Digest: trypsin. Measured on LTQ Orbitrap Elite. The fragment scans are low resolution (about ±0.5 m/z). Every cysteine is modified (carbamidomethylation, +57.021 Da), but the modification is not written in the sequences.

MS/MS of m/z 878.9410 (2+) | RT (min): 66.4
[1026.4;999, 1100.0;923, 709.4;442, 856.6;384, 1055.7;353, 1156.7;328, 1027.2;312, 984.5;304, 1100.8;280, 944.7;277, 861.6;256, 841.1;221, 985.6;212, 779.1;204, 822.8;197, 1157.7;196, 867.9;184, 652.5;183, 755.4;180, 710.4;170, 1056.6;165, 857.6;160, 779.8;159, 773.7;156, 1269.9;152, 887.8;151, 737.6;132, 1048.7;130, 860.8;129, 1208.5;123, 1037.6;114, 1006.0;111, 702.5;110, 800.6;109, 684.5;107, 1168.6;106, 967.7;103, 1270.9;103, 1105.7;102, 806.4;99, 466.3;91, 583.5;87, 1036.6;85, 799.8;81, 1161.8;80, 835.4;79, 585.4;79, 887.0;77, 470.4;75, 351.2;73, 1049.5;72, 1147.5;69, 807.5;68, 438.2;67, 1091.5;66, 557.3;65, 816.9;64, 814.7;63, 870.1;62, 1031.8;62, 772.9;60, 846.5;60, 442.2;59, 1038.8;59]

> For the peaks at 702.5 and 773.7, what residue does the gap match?
The peaks are 71.2 apart, matching alanine (A) with residue mass 71.0.

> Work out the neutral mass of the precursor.
By the relation M = (m/z − 1.00728) × 2, M is 1755.867 Da.

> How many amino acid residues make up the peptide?
Residues: 17.

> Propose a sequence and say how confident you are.
SLESALTAQFGSVDGFK
How sure: 99%

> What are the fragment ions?
y7 709.4; y8 856.6; y10 1055.7; y11 1156.7; y9 984.5; y9 iso1 985.6; y15(2+) 779.1; y11 iso1 1157.7; y6 652.5; y7 iso1 710.4; y10 iso1 1056.6; y8 iso1 857.6; b8 773.7; y12 1269.9; b10 1048.7; b7 702.5; b7-H2O 684.5; y12 iso1 1270.9; b11 1105.7; y4 466.3; b6-H2O 583.5; b5-H2O 470.4; b10 iso1 1049.5; precursor-H2O(2+) 870.1; b10-NH3 1031.8

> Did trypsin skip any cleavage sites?
Zero missed sites.

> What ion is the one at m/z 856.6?
The peak at m/z 856.6 is assigned to y8, which represents the last 8 residues (FGSVDGFK), charge 1+.